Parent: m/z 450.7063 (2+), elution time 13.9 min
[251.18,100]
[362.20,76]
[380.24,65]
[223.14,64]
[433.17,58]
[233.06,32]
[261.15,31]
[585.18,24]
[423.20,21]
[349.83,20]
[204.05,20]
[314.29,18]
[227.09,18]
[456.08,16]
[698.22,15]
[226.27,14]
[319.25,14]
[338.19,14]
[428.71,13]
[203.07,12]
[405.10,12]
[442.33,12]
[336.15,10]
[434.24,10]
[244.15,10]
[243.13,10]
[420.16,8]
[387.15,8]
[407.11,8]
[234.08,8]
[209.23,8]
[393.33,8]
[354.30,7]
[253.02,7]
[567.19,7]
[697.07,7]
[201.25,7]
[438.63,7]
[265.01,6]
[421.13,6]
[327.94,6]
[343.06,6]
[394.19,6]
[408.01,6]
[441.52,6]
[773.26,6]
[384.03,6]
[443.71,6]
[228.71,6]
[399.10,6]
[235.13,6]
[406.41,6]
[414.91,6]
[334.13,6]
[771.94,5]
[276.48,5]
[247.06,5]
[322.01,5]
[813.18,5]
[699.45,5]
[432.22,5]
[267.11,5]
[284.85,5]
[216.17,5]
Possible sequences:
#1 SDIEHDGK [high]
Intensity explained: 16%
Protein: Aminodeoxychorismate/anthranilate synthase component 2 (pabA, P28819)
Location: 105-112
Protein's organism: Bacillus subtilis
Stretches of unproven order: G7-K8
Fragment annotation:
ion	m/z
b(2)	203.07
y(2)	204.05
y(3)	319.25
y(6)++	349.83
y(7)++	407.11
y(4)	456.08
y(5)-H2O	567.19
y(5)	585.18
b(6)	697.07
y(6)	698.22
y(7)	813.18

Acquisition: organism=Bacillus subtilis subsp. subtilis NCIB 3610 = ATCC 6051 = DSM 10. The sample: strain: NCIB 3610; material: pellicle biofilm cells; time: 32 h. Digested with trypsin. Spectra were acquired by HCD fragmentation. MS2 resolution: low (0.5 m/z tolerance).